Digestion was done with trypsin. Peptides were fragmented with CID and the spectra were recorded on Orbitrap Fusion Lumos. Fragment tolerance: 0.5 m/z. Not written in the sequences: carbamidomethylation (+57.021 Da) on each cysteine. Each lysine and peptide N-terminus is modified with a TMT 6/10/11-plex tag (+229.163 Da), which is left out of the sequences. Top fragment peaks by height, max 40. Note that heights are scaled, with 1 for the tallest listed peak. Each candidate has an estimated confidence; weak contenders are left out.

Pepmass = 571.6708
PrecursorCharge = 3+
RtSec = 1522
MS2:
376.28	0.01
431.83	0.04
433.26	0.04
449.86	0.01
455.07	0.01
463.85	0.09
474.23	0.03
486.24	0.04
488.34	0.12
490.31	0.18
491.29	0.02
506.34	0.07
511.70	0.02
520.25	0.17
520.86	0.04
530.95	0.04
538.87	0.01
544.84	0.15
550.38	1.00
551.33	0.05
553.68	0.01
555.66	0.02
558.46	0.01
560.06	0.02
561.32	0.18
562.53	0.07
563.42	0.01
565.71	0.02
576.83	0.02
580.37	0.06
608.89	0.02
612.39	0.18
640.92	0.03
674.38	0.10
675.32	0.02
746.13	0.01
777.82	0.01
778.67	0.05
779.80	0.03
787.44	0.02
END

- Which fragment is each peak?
  433.26  y2
490.31  y3
561.32  y4
674.38  y5
463.85  b7^2
520.25  b8^2
576.83  b9^2
612.39  b10^2
640.92  b11^2
491.29  y3 isotope
675.32  y5 isotope

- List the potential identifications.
  - RM[Oxidation]GHAGAIIAGGK (prob. 99%)

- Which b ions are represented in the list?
  b7, b8, b9, b10 and b11.

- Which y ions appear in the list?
  y2, y3, y4 and y5.

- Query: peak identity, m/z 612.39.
  m/z 612.39 corresponds to b10^2, i.e. the first 10 residues (RMGHAGAIIA), charge 2+.

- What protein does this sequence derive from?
  Succinate--CoA ligase [ADP/GDP-forming] subunit alpha, mitochondrial (Suclg1, Q9WUM5), residues 296 to 308.